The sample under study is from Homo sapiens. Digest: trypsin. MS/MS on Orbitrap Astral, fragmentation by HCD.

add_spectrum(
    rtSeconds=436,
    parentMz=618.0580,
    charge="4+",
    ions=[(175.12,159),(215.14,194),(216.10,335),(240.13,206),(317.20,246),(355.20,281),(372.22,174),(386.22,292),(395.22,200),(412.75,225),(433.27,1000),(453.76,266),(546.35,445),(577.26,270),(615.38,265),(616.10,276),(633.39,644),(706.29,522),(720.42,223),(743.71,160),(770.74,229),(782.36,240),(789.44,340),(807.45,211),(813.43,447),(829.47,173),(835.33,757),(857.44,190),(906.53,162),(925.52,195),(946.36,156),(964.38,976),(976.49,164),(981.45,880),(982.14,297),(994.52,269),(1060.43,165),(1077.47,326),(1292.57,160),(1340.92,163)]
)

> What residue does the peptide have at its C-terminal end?
R = arginine.

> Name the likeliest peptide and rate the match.
(+304.21)-QLSSSVTGLTNIEEENC(+57.02)QR
ID confidence: almost certain, 99%

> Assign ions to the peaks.
y(1) at 175.12, internal-LT at 215.14, internal-TN at 216.10, b(1) at 433.27, b(2) at 546.35, y(4) at 577.26, b(3)-H2O at 615.38, b(3) at 633.39, y(5) at 706.29, b(4) at 720.42, y(13)++ at 782.36, b(5)-H2O at 789.44, b(5) at 807.45, y(6) at 835.33, b(6) at 906.53, y(7)-H2O at 946.36, y(7) at 964.38, y(8)-NH3 at 1060.43, y(8) at 1077.47, y(10) at 1292.57

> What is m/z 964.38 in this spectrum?
Peak at m/z 964.38, assigned y(7): the last 7 residues (EEENCQR), charge 1+.

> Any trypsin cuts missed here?
No site was missed.